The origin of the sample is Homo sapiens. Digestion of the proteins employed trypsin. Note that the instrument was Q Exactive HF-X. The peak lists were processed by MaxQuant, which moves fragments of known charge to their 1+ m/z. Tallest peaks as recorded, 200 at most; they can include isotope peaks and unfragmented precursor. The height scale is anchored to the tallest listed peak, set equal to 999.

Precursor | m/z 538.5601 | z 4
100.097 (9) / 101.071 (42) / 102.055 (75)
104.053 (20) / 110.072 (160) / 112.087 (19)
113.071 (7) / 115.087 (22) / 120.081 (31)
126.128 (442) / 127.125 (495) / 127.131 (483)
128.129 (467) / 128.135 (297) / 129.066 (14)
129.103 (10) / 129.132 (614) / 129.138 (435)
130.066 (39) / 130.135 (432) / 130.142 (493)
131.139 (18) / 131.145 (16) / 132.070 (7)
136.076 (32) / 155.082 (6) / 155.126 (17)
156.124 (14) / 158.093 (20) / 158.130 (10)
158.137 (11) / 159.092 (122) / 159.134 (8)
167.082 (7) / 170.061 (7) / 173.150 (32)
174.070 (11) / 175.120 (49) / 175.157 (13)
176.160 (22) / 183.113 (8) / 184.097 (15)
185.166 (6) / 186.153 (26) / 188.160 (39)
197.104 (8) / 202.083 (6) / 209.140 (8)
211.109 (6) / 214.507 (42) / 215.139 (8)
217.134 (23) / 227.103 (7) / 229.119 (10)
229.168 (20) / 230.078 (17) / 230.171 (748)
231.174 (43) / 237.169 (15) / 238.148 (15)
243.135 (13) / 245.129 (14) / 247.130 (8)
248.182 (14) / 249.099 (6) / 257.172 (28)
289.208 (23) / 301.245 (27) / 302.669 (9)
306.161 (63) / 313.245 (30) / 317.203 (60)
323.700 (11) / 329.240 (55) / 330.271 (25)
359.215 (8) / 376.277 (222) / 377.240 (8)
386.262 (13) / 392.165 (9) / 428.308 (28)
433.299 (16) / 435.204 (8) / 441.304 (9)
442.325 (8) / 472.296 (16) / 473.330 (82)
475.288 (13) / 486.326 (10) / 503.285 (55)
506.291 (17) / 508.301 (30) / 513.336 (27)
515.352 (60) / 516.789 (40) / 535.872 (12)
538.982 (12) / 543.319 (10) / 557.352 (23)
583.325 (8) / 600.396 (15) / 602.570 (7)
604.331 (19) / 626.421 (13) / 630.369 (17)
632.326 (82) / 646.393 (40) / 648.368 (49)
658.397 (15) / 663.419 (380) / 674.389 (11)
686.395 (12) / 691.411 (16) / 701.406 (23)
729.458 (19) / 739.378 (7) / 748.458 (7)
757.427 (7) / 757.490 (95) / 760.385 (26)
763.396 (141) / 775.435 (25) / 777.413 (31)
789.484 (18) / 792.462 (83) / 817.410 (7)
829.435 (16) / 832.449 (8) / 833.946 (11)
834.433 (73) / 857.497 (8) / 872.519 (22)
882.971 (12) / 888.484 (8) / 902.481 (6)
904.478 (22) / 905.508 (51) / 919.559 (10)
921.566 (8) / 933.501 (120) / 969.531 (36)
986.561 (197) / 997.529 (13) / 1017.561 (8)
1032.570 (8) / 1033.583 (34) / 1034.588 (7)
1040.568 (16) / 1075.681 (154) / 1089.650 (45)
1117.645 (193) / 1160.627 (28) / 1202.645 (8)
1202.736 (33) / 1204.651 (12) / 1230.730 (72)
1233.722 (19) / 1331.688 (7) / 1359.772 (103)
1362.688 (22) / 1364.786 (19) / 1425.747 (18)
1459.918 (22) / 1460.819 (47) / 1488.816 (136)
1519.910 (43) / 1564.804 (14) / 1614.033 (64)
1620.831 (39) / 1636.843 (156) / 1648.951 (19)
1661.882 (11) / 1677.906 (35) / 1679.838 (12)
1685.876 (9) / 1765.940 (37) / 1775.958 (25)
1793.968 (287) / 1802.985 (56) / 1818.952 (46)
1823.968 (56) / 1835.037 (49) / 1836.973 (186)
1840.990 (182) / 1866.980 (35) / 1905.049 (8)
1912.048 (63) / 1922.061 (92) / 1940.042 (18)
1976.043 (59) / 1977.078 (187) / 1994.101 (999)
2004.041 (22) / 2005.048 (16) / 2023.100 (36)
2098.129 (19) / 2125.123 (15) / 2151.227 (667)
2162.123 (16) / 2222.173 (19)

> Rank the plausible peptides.
(+229.16)-SWEQK(+229.16)LEEMRK(+229.16)
Reliability: 99%

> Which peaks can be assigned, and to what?
376.277 y1, 663.419 y3, 792.462 y4, 1519.910 y8, 1648.951 y9, 1835.037 y10, 317.203 b1, 503.285 b2, 632.326 b3, 760.385 b4, 1117.645 b5, 1230.730 b6, 1359.772 b7, 1488.816 b8, 1775.958 b10, 888.484 b10^2, 515.352 y2-NH3, 646.393 y3-NH3, 323.700 y3-NH3^2, 775.435 y4-NH3, 904.478 y5-NH3, 1017.561 y6-NH3, 289.208 a1, 475.288 a2, 604.331 a3, 1089.650 a5, 1202.736 a6, 1460.819 a8, 2151.227 prec, 600.396 internal K(+229.16)LE, 101.071 imm. Q, 102.055 imm. E, 104.053 imm. M, 112.087 imm. R-NH3, 159.092 imm. W, 230.171 cleaved tag, 126.128 reporter, 127.125 reporter, 127.131 reporter, 128.129 reporter, 128.135 reporter, 129.132 reporter, 129.138 reporter, 130.135 reporter, 130.142 reporter, 131.139 reporter, 131.145 reporter, 231.174 cleaved tag+i

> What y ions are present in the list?
y1, y3, y4, y8, y9 and y10.